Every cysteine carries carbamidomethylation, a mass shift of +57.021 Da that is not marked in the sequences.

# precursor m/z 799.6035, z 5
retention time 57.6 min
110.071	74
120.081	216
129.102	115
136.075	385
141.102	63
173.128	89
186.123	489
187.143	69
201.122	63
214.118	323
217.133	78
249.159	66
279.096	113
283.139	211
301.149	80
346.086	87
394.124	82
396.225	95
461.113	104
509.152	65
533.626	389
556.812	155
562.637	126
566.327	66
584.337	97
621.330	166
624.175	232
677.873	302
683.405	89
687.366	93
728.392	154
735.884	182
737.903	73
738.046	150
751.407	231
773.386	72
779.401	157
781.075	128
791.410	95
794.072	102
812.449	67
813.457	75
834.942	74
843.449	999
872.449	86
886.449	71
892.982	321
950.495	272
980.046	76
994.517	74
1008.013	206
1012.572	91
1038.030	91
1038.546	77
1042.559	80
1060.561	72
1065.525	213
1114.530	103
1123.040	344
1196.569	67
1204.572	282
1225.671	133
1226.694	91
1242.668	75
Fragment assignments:
y6+ 813.457
y9++ 556.812
y10++ 621.330
y11++ 677.873
y12++ 751.407
y13+++ 533.626
y14++ 843.449
y14+++ 562.637
y15++ 892.982
y16++ 950.495
y17++ 1008.013
y18++ 1065.525
y19++ 1123.040
y20++ 1204.572
b2+ 214.118
b3+ 301.149
b6+ 584.337
b7+ 683.405
b12+ 1225.671
y1-H2O+ 129.102
y13-NH3++ 791.410
y14-NH3++ 834.942
y19-NH3++ 1114.530
b3-H2O+ 283.139
b4-H2O+ 396.225
b6-H2O+ 566.327
b14-H2O++ 728.392
a2+ 186.123
internal SI-CO 173.128
internal SI 201.122
internal YD 279.096
internal DDD 346.086
internal YDD 394.124
internal DDDD 461.113
internal YDDD 509.152
immonium F 120.081
immonium Y 136.075
Peptide call: NVSIGIVGKDLEFTIYDDDDVSPFLEGLEERPQRK [confident, 99%]
Modifications: none; Chemical formula: C177H277N45O60; Precursor mass error: -4.9 ppm; Share of listed intensity explained: 74%; Bonds covered: 18 of 34; Source protein: Proteasome subunit alpha type-1 (PSMA1, P25786); Residues: 209-243; Protein's organism: Homo sapiens; Measured neutral mass: 3992.981 Da; Residues the ladder does not order: N1-V2, I4-I6, G8-E12, F13-I15, G27-E29, E30-K35

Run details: Sample origin: Homo sapiens. Protease: trypsin. Fragmentation was done with HCD.